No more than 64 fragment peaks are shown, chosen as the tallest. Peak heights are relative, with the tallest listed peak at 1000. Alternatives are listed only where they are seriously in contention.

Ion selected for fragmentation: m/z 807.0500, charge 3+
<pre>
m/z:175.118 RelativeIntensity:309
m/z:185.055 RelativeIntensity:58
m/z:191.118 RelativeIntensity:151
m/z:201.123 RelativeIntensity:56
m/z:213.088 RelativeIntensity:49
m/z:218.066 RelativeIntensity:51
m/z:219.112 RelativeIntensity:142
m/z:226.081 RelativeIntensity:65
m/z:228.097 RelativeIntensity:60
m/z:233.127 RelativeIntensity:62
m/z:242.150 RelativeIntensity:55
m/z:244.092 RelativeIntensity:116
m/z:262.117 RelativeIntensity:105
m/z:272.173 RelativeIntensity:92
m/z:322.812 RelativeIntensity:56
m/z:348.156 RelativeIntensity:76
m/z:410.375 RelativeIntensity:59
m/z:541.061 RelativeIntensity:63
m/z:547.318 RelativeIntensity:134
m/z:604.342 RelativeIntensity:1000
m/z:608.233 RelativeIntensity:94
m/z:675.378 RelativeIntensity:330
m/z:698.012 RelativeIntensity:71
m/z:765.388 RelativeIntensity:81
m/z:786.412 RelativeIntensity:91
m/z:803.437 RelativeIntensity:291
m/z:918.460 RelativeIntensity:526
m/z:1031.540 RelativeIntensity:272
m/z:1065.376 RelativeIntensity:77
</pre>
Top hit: AFEYNMQIFNELDQAGSTLAR as its M+1 isotope
Match probability: 0.60
Lower-ranked matches: AFEYNMQIFN[+0.9840]ELDQAGSTLAR (prob. 0.10); AFEYN[+0.9840]MQIFNELDQAGSTLAR (prob. 0.10); AFEYNMQ[+0.9840]IFNELDQAGSTLAR (prob. 0.10)
Observed mass: 2418.128 Da (M+1 peak)
Fragment ions (best match):
ion	m/z
y1	175.12
a2	191.12
b2	219.11
NE-H2O internal	226.08
QI internal	242.15
NE internal	244.09
FN internal	262.12
b3	348.16
y5	547.32
y6	604.34
b5-NH3	608.23
y7	675.38
y8-NH3	786.41
y8	803.44
y9	918.46
y10	1031.54

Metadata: Taxon: Homo sapiens. Sample details: material: cultured cells; fraction: HILIC fraction 13. Enzyme: trypsin. The fragments were produced by HCD.